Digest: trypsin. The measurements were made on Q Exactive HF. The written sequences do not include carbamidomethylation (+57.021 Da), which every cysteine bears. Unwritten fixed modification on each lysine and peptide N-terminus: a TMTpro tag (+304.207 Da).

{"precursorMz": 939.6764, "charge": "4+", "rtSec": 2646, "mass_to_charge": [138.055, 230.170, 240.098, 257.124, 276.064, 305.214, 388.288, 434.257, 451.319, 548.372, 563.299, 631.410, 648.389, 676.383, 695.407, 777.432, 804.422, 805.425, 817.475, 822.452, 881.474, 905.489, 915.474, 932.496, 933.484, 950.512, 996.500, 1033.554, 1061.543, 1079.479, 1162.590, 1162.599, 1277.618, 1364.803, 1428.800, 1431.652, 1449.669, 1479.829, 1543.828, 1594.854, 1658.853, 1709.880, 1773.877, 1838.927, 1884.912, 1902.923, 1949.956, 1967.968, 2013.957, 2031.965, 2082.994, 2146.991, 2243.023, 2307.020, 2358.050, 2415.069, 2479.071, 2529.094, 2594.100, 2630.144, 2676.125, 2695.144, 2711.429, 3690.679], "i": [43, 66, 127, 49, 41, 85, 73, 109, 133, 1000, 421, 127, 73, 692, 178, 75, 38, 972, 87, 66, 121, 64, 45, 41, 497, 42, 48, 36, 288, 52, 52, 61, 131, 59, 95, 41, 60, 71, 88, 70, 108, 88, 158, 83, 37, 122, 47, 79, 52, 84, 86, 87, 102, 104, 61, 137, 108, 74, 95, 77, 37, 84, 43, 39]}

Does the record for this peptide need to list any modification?
Yes, list oxidation on M22.

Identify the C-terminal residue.
Lysine [K].

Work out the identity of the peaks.
QQ internal (257.12); DC internal (276.06); cleaved tag (305.21); b1+ (434.26); y1+ (451.32); y2+ (548.37); b2+ (563.30); y3-CH4SO+ (631.41); a3+ (648.39); b3+ (676.38); y3+ (695.41); a4+ (777.43); b4+ (805.43); y5-CH4SO+ (817.48); y5+ (881.47); a5+ (905.49); b5-H2O+ (915.47); y6-CH4SO+ (932.50); b5+ (933.48); y6+ (996.50); a6+ (1033.55); b6+ (1061.54); b7+ (1162.59); b8+ (1277.62); y7-CH4SO+ (1364.80); y7+ (1428.80); b10-H2O+ (1431.65); b10+ (1449.67); y8-CH4SO+ (1479.83); y8+ (1543.83); y9-CH4SO+ (1594.85); y9+ (1658.85); y10-CH4SO+ (1709.88); y10+ (1773.88); y11-CH4SO+ (1838.93); y11-H2O+ (1884.91); y11+ (1902.92); y12-CH4SO+ (1967.97); y12-H2O+ (2013.96); y12+ (2031.97); y13-CH4SO+ (2082.99); y13+ (2146.99); y14-CH4SO+ (2243.02); y14+ (2307.02); y15-CH4SO+ (2358.05); y16-CH4SO+ (2415.07); y16+ (2479.07); y17+ (2594.10); y18+ (2695.14)

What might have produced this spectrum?
EELEQQTDGDCDEEDDDKDGEM[Oxidation]PK
ID confidence: 99%

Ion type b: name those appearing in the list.
b1, b2, b3, b4, b5, b6, b7, b8 and b10.

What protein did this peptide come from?
Translocation protein SEC62 (Sec62, Q7TP42), residues 576 to 599; it is shared, with other genes numbering 1.

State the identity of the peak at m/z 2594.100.
m/z 2594.100 is identified as y17+, representing the last 17 residues (DGDCDEEDDDKDGEMPK), charge 1+.